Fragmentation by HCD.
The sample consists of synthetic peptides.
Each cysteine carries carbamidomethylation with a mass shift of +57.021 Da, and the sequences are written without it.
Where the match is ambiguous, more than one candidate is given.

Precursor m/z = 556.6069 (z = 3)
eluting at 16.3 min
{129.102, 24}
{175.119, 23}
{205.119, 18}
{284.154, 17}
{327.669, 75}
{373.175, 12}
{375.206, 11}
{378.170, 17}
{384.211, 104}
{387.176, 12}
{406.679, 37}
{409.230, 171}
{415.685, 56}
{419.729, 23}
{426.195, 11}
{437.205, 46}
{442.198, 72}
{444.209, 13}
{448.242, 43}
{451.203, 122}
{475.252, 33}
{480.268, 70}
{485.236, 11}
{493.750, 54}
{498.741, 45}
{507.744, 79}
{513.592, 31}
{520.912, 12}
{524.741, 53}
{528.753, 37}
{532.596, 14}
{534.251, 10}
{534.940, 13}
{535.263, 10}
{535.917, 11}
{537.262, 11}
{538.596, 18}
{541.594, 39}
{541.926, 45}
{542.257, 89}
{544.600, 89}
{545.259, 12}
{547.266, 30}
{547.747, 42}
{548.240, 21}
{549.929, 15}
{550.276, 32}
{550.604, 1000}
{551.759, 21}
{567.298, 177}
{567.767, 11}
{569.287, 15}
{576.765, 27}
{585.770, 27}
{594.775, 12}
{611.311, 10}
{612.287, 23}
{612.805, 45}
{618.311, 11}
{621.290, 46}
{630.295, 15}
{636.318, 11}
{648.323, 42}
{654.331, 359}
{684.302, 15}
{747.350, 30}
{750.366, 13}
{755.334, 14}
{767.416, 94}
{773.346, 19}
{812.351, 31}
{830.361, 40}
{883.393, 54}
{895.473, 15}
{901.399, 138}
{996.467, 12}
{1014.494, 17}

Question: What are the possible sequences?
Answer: EDKASGGGAGALSSAPHR
Estimated confidence: 0.99

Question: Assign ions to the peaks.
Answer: y1 = 175.119 | y3 = 409.230 | y3^2 = 205.119 | y4 = 480.268 | y5 = 567.298 | y5^2 = 284.154 | y6 = 654.331 | y6^2 = 327.669 | y7 = 767.416 | y7^2 = 384.211 | y8^2 = 419.729 | y9 = 895.473 | y9^2 = 448.242 | y13^2 = 569.287 | y14^2 = 612.805 | y15^2 = 648.323 | y16^3 = 475.252 | y17^3 = 513.592 | b3 = 373.175 | b4 = 444.209 | b9 = 773.346 | b9^2 = 387.176 | b10 = 830.361 | b10^2 = 415.685 | b11 = 901.399 | b11^2 = 451.203 | b12 = 1014.494 | b12^2 = 507.744 | b14^2 = 594.775 | b15^2 = 630.295 | b17^2 = 747.350 | y5-17 = 550.276 | y6-18 = 636.318 | y7-18^2 = 375.206 | b4-18 = 426.195 | b9-18 = 755.334 | b9-18^2 = 378.170 | b10-18 = 812.351 | b10-18^2 = 406.679 | b11-18 = 883.393 | b11-18^2 = 442.198 | b12-18 = 996.467 | b12-18^2 = 498.741 | b13-18^2 = 542.257 | b14-18^2 = 585.770 | b15-18^2 = 621.290 | precursor-18^3 = 550.604